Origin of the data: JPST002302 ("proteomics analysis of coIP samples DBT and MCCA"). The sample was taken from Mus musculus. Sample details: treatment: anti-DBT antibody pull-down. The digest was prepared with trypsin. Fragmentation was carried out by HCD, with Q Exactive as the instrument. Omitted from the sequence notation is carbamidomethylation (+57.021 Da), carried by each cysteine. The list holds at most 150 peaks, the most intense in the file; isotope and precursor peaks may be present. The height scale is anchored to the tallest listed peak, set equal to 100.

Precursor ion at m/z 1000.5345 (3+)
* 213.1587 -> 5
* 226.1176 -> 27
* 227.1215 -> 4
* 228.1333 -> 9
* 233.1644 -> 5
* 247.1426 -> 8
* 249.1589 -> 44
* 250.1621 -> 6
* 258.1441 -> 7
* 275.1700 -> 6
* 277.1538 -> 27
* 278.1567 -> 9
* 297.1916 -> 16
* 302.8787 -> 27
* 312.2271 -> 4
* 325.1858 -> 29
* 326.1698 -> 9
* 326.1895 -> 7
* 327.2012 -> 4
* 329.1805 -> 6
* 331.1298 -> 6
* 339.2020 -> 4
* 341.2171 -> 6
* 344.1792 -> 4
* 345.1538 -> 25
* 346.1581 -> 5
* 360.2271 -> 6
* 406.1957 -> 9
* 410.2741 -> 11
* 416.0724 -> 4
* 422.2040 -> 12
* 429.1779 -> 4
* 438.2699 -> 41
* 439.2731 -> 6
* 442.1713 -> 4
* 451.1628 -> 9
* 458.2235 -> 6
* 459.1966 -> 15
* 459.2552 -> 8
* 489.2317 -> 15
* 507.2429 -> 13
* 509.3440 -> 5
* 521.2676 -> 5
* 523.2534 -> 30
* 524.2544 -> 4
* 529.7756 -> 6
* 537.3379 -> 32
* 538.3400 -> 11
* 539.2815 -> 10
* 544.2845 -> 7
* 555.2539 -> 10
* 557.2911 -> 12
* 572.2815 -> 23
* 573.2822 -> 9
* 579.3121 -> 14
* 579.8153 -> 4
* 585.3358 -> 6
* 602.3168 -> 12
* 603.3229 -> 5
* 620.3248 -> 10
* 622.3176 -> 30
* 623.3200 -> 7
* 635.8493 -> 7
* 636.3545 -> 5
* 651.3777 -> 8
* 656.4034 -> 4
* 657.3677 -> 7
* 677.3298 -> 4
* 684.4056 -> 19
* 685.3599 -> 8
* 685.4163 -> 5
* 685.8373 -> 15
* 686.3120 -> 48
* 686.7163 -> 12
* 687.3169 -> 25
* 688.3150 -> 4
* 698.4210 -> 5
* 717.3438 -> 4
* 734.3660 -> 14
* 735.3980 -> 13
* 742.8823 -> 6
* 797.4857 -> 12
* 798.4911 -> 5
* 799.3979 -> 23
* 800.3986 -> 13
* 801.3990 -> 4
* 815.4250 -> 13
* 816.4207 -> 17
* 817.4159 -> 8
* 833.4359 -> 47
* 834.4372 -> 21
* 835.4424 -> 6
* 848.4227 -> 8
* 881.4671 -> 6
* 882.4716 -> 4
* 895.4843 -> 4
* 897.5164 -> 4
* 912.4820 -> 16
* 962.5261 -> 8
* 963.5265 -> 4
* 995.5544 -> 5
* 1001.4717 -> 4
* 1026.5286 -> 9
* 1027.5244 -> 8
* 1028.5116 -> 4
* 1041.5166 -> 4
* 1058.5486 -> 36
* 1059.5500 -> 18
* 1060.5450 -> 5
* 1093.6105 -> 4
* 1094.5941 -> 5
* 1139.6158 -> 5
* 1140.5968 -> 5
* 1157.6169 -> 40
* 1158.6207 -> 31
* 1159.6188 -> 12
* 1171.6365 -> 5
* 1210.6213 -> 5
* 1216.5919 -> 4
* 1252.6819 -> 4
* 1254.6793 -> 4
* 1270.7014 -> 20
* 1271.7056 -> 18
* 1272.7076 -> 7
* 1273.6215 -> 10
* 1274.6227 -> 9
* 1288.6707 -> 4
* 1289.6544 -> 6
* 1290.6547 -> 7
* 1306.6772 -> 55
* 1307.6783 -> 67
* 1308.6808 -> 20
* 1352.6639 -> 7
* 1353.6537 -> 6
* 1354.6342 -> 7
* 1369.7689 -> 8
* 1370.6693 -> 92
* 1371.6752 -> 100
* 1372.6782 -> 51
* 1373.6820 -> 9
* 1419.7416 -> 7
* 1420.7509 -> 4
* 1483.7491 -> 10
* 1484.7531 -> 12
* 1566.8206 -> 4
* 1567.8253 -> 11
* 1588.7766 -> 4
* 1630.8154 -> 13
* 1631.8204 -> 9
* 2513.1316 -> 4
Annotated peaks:
  275.1700 y2 +QK
  422.2040 y3 +M(ox)
  523.2534 y4 +T
  686.3120 y5 +Y
  799.3979 y6 +I
  912.4820 y7 +L
  1026.5286 y8 +N
  1216.5919 y9 +W(kyn)
  1273.6215 y10 +G
  1370.6693 y11 +P
  685.8373 y11++
  1483.7491 y12 +L
  1630.8154 y13 +F
  277.1538 b2 +YI
  406.1957 b3 +E
  507.2429 b4 +T
  620.3248 b5 +L
  734.3660 b6 +N
  833.4359 b7 +V
  1058.5486 b10 +PGA
  1157.6169 b11 +V
  1270.7014 b12 +L
  1369.7689 b13 +V
  258.1441 y2-NH3
  459.2552 y4-CH4SO
  622.3176 y5-CH4SO
  735.3980 y6-CH4SO
  1306.6772 y11-CH4SO
  1352.6639 y11-H2O
  677.3298 y11-NH3++
  1566.8206 y13-CH4SO
  962.5261 y16-H2O++
  489.2317 b4-H2O
  602.3168 b5-H2O
  717.3438 b6-NH3
  815.4250 b7-H2O
  816.4207 b7-NH3
  1041.5166 b10-NH3
  1139.6158 b11-H2O
  1140.5968 b11-NH3
  1252.6819 b12-H2O
  249.1589 a2
  213.1587 int. VL
  226.1176 int. PGA
  228.1333 int. LN
  247.1426 int. VF
  312.2271 int. VLV
  325.1858 int. VPGA
  326.1698 int. IET-H2O
  327.2012 int. LNV
  329.1805 int. TLN
  341.2171 int. NLI
  344.1792 int. IET
  345.1538 int. PGW(kyn)
  360.2271 int. LVF
  438.2699 int. PGAVL
  458.2235 int. ETLN
  459.1966 int. PGW(kyn)N
  537.3379 int. PGAVLV
  572.2815 int. PGW(kyn)NL
  685.3599 int. PGW(kyn)NLI
  227.1215 int. PGA iso1
  250.1621 a2 iso1
  278.1567 b2 iso1
  326.1895 int. VPGA iso1
  346.1581 int. PGW(kyn) iso1
  439.2731 int. PGAVL iso1
  524.2544 y4 iso1
  538.3400 int. PGAVLV iso1
  573.2822 int. PGW(kyn)NL iso1
  603.3229 b5-H2O iso1
  623.3200 y5-CH4SO iso1
  687.3169 y5 iso1
  688.3150 y5 iso2
  800.3986 y6 iso1
  801.3990 y6 iso2
  834.4372 b7 iso1
  835.4424 b7 iso2
  1027.5244 y8 iso1
  1059.5500 b10 iso1
  1060.5450 b10 iso2
  1158.6207 b11 iso1
  1159.6188 b11 iso2
  1271.7056 b12 iso1
  1272.7076 b12 iso2
  1274.6227 y10 iso1
  1307.6783 y11-CH4SO iso1
  1308.6808 y11-CH4SO iso2
  1371.6752 y11 iso1
  1372.6782 y11 iso2
  1373.6820 y11 iso3
  1484.7531 y12 iso1
  1631.8204 y13 iso1
Ranked matches:
  YIETLNVPGAVLVFLPGW(kyn)NLIYTM(ox)QK [85%]
PTMs: oxidation to kynurenine on W18 and oxidation on M24; Chemical formula: C142H219N31O38S; Precursor mass error: -2.0 ppm; Bonds covered: 21 of 25; From protein: ATP-dependent RNA helicase A (Dhx9, O70133); Taxon: Mus musculus; Order not fixed by the main ion series: Y1-I2, P8-A10, Q25-K26